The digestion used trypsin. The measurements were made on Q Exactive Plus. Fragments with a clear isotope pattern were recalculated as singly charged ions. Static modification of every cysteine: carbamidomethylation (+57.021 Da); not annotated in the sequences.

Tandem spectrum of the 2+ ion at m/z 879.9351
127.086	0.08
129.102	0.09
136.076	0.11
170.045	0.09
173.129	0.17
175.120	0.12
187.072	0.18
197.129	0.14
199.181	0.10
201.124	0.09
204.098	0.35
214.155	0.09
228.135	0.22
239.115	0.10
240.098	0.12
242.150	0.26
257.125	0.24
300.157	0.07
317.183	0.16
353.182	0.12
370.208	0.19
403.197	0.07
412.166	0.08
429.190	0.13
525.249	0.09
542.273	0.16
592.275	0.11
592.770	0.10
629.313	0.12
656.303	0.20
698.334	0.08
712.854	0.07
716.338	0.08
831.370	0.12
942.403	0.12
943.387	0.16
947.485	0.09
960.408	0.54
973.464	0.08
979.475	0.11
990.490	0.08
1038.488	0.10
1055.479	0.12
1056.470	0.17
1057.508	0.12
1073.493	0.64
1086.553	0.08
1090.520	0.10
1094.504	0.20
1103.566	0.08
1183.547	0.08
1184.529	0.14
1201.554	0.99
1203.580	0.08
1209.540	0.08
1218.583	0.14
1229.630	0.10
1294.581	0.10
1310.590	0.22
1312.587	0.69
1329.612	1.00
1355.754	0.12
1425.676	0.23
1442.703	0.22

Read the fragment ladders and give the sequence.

The 2+ precursor ion, m/z 879.9351, has neutral mass 1757.856 Da.

b series | from N-terminus | start H+ (1.007):
b ion 429.190: +428.183 = residues not identified by this step
b ion 542.273: +113.083 = L/I
b ion 629.313: +87.040 = S
b ion 716.338: +87.025 = S
b ion 831.370: +115.032 = a gap consistent with D
b ion 960.408: +129.038 = E
b ion 1073.493: +113.085 = L/I
b ion 1201.554: +128.061 = Q
b ion 1329.612: +128.058 = Q
b ion 1442.703: +113.091 = L/I
MH+ minus water minus the last b ion: 298.15 = residues not identified by this step

That gives <428.183>LSS<115.032>ELQQL<298.15>; these steps do not settle the rest. L is written for L/I.

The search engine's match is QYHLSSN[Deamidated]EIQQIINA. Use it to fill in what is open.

QYH accounts for the 428.183 gap (calc. 428.181).
N[Deamidated] accounts for the 115.032 gap (calc. 115.027).
INA accounts for the 298.15 gap (calc. 298.164).
Peptide mass: 1757.858 Da (calculated).

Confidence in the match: almost certain
Fragment assignments: b11 at 1329.612, b10 at 1201.554, b11-NH3 at 1312.587, b9 at 1073.493, b8 at 960.408, y2 at 204.098, int. IQ at 242.150, int. QQ at 257.125, b12-NH3 at 1425.676, int. IN at 228.135, b12 at 1442.703, b11-H2O++ at 656.303, int. IQQ at 370.208, y2-NH3 at 187.072, b9-NH3 at 1056.470, int. LS-CO at 173.129, b8-NH3 at 943.387, b4 at 542.273, y3 at 317.183, b10-NH3 at 1184.529, b3 at 429.190, b5 at 629.313, b9-H2O at 1055.479, b8-H2O at 942.403, b7 at 831.370, b10-H2O++ at 592.275, immonium Y at 136.076, b10-NH3++ at 592.770, int. LS at 201.124, int. IQ-CO at 214.155, b4-NH3 at 525.249, b6 at 716.338, b6-H2O at 698.334, b3-NH3 at 412.166, b10-H2O at 1183.547, y3-NH3 at 300.157, b12-H2O++ at 712.854